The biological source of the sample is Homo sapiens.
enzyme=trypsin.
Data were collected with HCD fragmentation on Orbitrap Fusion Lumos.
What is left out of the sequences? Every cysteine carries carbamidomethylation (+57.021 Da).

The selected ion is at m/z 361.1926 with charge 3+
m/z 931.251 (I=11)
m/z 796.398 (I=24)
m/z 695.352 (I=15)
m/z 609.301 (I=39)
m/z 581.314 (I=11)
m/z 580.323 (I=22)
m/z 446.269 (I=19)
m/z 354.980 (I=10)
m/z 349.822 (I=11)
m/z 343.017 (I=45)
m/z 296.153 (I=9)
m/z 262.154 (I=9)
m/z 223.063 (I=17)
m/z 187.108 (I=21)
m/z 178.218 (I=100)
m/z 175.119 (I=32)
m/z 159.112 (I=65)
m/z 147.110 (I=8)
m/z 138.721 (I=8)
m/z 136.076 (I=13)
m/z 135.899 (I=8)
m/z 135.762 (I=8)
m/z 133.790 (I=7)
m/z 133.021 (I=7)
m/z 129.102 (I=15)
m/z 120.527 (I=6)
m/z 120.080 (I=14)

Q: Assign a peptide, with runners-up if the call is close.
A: VSVTDYK[GG]R (confidence 99%)

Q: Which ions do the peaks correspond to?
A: 136.076 is imm. Y, 159.112 is a2, 175.119 is y1, 187.108 is b2, 580.323 is y3, 695.352 is y4, 796.398 is y5

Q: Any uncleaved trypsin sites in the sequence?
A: It has none.

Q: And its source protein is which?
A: Adenylyltransferase and sulfurtransferase MOCS3 (MOCS3, O95396), residues 336 to 343.